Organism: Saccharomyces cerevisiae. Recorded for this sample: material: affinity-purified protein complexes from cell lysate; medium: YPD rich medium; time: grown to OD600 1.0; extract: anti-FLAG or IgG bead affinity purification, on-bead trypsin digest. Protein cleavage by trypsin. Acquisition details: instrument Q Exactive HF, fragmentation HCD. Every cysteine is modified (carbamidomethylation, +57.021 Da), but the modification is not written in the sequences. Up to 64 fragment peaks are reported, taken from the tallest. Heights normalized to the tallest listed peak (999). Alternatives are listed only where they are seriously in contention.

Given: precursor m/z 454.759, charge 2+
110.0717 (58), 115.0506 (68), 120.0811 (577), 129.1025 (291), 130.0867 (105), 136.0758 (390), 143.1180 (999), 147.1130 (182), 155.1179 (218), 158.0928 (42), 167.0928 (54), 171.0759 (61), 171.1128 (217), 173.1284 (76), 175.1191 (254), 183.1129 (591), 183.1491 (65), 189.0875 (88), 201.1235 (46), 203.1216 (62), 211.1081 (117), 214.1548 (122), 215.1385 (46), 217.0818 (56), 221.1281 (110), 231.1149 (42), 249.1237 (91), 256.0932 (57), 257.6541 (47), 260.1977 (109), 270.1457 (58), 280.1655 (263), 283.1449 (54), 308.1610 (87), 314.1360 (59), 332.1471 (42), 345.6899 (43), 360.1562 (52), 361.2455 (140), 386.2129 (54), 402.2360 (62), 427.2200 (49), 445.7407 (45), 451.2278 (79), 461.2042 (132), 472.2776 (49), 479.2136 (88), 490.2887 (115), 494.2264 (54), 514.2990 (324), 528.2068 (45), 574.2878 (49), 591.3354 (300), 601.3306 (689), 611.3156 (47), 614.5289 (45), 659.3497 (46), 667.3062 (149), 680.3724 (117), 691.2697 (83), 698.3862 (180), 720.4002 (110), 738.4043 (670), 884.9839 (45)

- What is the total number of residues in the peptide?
  8 amino acid residues.

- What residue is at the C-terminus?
  The residue is lysine (K).

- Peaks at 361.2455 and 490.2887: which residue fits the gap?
  Here the gap is 129.0432, a match for glutamate (E) with its residue mass of 129.0426.

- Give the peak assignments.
  imm(F) (120.0811) | y1-H2O (129.1025) | y1-NH3 (130.0867) | a2 (143.1180) | y1 (147.1130) | b2 (171.1128) | y2 (260.1977) | TET-H2O internal (314.1360) | TET internal (332.1471) | y3 (361.2455) | y4-H2O (472.2776) | FTET internal (479.2136) | y4 (490.2887) | y5 (591.3354) | y6-H2O (720.4002) | y6 (738.4043)

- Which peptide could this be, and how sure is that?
  AVFTETLK (confidence 0.99)